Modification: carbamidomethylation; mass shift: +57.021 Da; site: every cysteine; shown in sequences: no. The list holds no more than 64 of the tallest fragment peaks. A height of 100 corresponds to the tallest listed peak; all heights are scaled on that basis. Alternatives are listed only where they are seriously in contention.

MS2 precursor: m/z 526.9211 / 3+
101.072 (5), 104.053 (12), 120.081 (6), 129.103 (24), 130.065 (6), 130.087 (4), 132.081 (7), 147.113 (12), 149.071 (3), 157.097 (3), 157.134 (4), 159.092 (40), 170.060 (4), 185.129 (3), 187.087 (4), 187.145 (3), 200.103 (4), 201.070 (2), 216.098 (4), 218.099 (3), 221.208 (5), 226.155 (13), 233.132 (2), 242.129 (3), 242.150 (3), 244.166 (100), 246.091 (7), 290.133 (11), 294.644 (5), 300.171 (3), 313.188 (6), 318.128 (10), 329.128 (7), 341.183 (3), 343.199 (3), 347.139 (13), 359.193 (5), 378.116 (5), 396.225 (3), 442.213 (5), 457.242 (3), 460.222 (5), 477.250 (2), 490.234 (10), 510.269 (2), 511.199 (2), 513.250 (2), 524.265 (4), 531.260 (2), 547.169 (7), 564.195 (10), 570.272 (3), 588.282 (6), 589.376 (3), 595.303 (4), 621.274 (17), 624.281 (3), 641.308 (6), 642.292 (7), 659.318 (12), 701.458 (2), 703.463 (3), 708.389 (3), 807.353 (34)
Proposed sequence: MNTLQAIWMMDPK
ID confidence: 99%
PTMs: none; Formula: C69H111N17O19S3; Calculated monoisotopic mass: 1577.7404 Da; Cleavages seen: 11 of 12; From protein: Heat shock protein 75 kDa, mitochondrial (TRAP1, Q12931); Observed mass: 1577.741 Da; Order taken from the database: M1-N2
What each peak is:
101.072: immonium Q
104.053: immonium M
129.103: y1-H2O
130.087: y1-NH3
147.113: y1
157.134: internal-AI-CO
159.092: immonium W
185.129: internal-AI
200.103: internal-QA
216.098: internal-NT
226.155: y2-H2O
242.150: internal-LQ
244.166: y2
246.091: b2
290.133: internal-WM-CO
300.171: internal-IW
313.188: internal-LQA
318.128: internal-WM
329.128: b3-H2O
341.183: y3-H2O
343.199: internal-TLQ
347.139: b3
359.193: y3
378.116: internal-MMD
442.213: b4-H2O
457.242: internal-NTLQ
460.222: b4
490.234: y4
564.195: internal-WMMD
570.272: b5-H2O
588.282: b5
621.274: y5
641.308: b6-H2O
642.292: b6-NH3
659.318: b6
807.353: y6

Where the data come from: The sample under study is from Homo sapiens. Sample conditions: material: kidney tissue; method: LC-MS/MS, Q Exactive HF. Protease used: trypsin. Fragmentation by HCD.